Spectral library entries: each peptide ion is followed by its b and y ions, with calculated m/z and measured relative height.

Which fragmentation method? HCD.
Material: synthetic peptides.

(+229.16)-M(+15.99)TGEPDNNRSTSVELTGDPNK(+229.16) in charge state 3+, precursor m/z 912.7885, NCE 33
376.276 10 y(1)
377.206 2 b(1)
587.371 100 y(3)
664.317 10 b(4)
759.420 5 y(5)
860.468 5 y(6)
876.397 8 b(6)
882.407 5 b(14)++
930.984 20 y(15)++
973.552 5 y(7)
1037.024 8 y(17)++
1075.497 25 b(18)++
1130.056 5 y(19)++
1181.045 2 b(20)++

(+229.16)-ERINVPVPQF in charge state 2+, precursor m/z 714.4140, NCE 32
166.086 5 y(1)
294.145 10 y(2)
359.213 1 b(1)
391.198 76 y(3)
421.258 7 b(5)++
469.785 33 b(6)++
515.314 4 b(2)
519.319 40 b(7)++
567.845 11 b(8)++
587.319 3 y(5)
628.398 2 b(3)
631.875 30 b(9)++
742.441 7 b(4)
841.509 20 b(5)
938.562 6 b(6)
1037.630 100 b(7)

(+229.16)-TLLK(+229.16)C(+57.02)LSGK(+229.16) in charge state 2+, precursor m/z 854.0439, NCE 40
331.218 30 b(1)
376.276 100 y(1)
433.297 17 y(2)
444.302 35 b(2)
520.329 21 y(3)
537.841 3 b(5)++
557.386 23 b(3)
575.855 8 y(6)++
594.383 3 b(6)++
632.397 7 y(7)++
633.413 13 y(4)
637.899 3 b(7)++
688.939 8 y(8)++
793.444 32 y(5)
914.644 24 b(4)
1074.675 14 b(5)
1150.702 16 y(6)
1187.759 8 b(6)
1263.786 10 y(7)
1274.791 6 b(7)
1331.812 3 b(8)
1376.870 8 y(8)